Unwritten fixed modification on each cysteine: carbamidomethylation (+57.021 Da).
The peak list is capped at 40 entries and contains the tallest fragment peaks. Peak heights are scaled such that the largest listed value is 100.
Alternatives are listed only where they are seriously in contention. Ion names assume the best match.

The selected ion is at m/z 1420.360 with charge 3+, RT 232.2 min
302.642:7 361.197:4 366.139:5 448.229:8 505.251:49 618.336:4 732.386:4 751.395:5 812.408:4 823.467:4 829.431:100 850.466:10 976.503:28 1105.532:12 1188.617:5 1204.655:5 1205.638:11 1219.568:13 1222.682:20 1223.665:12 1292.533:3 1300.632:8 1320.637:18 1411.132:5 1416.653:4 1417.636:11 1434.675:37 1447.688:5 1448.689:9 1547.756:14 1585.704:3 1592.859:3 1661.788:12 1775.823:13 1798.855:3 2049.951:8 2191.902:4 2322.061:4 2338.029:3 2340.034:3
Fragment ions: y2 at 361.20, y3 at 448.23, y4 at 505.25, y5 at 618.34, y6 at 732.39, y7 at 829.43, y8 at 976.50, y9 at 1105.53, y10 at 1219.57, y11 at 1320.64, y12 at 1434.68, y13 at 1547.76, y14 at 1661.79, y15 at 1775.82, y19 at 2338.03, b12 at 1222.68, b16 at 1592.86, y7-NH3 at 812.41, y12-H2O at 1416.65, y12-NH3 at 1417.64, b8-NH3 at 751.40, b9-NH3 at 850.47, b12-H2O at 1204.66, b12-NH3 at 1205.64
Peptide matches:
  ANTLGPTLVQNLPSSVQTVCESWNNINTNEFPNIGSWR isolated at M+1 - 0.75
  ANTLGPTLVQNLPSSVQ(+0.98)TVCESWNNINTNEFPNIGSWR - 0.10
Source protein: E3 ubiquitin-protein ligase UBR4 (UBR4, Q5T4S7)
Measured neutral mass: 4258.058 Da (M+1 peak)

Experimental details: The biological material was derived from Homo sapiens. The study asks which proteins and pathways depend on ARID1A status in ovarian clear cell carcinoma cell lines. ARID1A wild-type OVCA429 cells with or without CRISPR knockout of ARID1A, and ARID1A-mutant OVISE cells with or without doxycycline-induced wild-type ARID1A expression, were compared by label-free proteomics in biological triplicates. Recorded for this sample: strain: OVISE; material: cultured cells; genotype: ARID1A mutant with tet-inducible wild-type ARID1A; treatment: vehicle (DMSO); time: 96 h; medium: RPMI 1640 with 10% fetal calf serum. The digestion used trypsin. Ions fragmented via HCD.